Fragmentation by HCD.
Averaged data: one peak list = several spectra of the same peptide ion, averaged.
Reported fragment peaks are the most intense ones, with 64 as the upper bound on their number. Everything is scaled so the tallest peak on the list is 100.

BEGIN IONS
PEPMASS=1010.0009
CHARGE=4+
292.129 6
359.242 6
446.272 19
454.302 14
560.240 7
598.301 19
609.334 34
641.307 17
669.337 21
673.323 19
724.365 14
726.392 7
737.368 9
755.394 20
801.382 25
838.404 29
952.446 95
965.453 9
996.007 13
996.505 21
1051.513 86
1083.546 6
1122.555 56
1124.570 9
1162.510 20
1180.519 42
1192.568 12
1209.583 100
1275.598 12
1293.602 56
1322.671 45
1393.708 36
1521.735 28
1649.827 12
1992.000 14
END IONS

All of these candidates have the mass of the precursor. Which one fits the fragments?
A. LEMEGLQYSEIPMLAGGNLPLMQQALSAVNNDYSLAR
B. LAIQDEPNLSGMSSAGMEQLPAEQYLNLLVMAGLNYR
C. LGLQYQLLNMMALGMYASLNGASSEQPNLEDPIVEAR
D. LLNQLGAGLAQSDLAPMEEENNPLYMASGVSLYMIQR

The peptide is LEMEGLQYSEIPMLAGGNLPLMQQALSAVNNDYSLAR (A).

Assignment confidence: secure
Fragment ions:
ion	m/z
y11	1209.58
y8	952.45
y10	1122.56
b11	1293.60
y12	1322.67
b10	1180.52
y13	1393.71
y5	609.33
y7	838.40
b7	801.38
int PLMQQA	669.34
y18^2+ 13C	996.51
b10-H2O	1162.51
int PLMQQ	598.30
b6	673.32
y4	446.27
y6	724.37
y18^2+	996.01
y15	1649.83
b11-H2O	1275.60
y11-NH3	1192.57
b5	560.24
y3	359.24
int QY	292.13